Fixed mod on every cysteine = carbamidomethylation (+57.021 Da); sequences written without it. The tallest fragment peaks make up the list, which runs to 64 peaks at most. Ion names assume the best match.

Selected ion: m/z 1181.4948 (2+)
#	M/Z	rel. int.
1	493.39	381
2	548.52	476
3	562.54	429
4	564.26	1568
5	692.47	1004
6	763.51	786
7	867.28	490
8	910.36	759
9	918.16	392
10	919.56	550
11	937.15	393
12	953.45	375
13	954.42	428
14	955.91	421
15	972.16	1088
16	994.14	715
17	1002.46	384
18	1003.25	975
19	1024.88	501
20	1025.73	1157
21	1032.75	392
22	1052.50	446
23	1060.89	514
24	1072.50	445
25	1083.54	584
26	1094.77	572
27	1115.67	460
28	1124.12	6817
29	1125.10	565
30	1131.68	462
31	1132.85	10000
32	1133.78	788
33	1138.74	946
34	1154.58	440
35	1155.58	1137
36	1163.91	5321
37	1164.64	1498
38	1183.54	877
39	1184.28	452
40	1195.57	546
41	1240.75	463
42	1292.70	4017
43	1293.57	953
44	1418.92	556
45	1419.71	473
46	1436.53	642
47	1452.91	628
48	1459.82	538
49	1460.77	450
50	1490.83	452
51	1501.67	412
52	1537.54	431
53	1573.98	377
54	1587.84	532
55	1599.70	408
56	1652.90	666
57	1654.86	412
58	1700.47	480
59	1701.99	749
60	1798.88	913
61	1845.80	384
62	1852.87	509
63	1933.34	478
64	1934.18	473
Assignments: 493.39: y4, 564.26: y5, 692.47: y6, 763.51: y7, 910.36: y8, 1138.74: y10, 1195.57: y11, 1292.70: y12, 1459.82: y13, 1587.84: y15, 1701.99: y16, 1845.80: y18, 1452.91: b16, 1599.70: b17, 1798.88: b19, 1418.92: y14-98, 918.16: y19-98^2, 1052.50: b12-18, 1240.75: b15-98, 1501.67: b17-98, 1652.90: b18-18, 1852.87: b20-17, 1132.85: precursor-98^2, 1293.57: y12 13C, 1460.77: y13 13C
Best candidate: SGTLASGSNAGS[Phospho]PGNNFAQAGTCR (70%); alternatively SGTLASGS[Phospho]NAGSPGNNFAQAGTCR (15%); alternatively SGTLAS[Phospho]GSNAGSPGNNFAQAGTCR (10%)

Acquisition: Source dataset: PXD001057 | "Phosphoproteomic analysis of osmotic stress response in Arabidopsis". The biological source of the sample is Arabidopsis thaliana. These spectra were measured on LTQ Orbitrap. The fragment scans are low resolution (about ±0.5 m/z).